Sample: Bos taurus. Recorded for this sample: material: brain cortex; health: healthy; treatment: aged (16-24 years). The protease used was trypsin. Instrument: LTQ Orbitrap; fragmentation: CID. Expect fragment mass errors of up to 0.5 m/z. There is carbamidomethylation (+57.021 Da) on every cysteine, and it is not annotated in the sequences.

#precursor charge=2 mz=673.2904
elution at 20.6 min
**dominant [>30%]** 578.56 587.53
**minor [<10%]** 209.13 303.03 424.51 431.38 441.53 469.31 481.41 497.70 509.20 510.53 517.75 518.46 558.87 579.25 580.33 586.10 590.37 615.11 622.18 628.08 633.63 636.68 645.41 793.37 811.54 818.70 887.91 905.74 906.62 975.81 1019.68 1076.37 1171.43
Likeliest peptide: GDPGNSGQDSQQR (99%)
Mods: none
Monoisotopic mass: 1344.5654 Da
Cleavages seen: 6 of 12
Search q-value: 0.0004
Protein match: Collagen alpha-3(VI) chain (COL6A3, E1BB91)
Precursor neutral mass: 1344.566 Da
Order taken from the database: G1-D2, P3-G4, G7-Q8, S10-R13
Peak assignments: 424.51 b5-NH3, 518.46 y4, 578.56 y11-H2O²⁺, 587.53 y11²⁺, 633.63 y5, 811.54 b9-NH3, 818.70 y7, 905.74 y8, 906.62 y8+i, 1019.68 y9